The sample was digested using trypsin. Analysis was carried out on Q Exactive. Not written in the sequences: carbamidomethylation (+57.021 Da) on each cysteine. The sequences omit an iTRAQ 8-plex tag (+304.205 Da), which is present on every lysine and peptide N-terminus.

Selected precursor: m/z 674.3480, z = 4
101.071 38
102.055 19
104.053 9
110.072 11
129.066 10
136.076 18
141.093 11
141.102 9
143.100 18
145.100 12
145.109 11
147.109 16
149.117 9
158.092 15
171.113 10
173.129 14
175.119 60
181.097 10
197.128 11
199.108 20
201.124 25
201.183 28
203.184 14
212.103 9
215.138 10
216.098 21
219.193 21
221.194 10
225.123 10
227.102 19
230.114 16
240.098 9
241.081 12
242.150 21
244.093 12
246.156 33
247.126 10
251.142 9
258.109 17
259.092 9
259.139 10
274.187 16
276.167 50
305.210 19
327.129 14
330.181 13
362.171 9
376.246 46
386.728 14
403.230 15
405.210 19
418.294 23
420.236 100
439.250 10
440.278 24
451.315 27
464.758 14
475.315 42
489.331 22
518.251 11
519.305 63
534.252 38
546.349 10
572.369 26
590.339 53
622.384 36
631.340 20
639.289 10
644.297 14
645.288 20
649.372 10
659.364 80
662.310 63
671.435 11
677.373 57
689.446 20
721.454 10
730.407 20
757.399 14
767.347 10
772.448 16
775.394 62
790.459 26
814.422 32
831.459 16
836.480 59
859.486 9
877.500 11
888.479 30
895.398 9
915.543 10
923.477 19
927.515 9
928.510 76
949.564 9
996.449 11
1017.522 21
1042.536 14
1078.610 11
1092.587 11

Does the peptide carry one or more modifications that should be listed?
No, nothing to report.

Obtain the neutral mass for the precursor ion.
Evaluating 4 × (m/z − 1.00728) gives 2693.363 Da.

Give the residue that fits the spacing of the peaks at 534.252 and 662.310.
The difference is 128.058, which corresponds to glutamine (Q), residue mass 128.059.

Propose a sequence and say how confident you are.
DVASLSSQLQDTQELLQEETR 0.99

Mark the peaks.
420.236	b1
659.364	b4-H2O
519.305	b2
662.310	y5
775.394	y6
175.119	y1
677.373	b4
590.339	b3
276.167	y2
534.252	y4
101.071	immonium Q
888.479	y7
790.459	b5
1017.522	y8
645.288	y5-NH3
405.210	y3
102.055	immonium E
772.448	b5-H2O
158.092	y1-NH3
644.297	y5-H2O
877.500	b6
1092.587	b8
259.139	y2-NH3
859.486	b6-H2O

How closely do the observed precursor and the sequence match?
m/z calculated: 674.3488. Resulting error: -1.2 ppm.

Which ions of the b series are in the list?
b1, b2, b3, b4, b5, b6 and b8.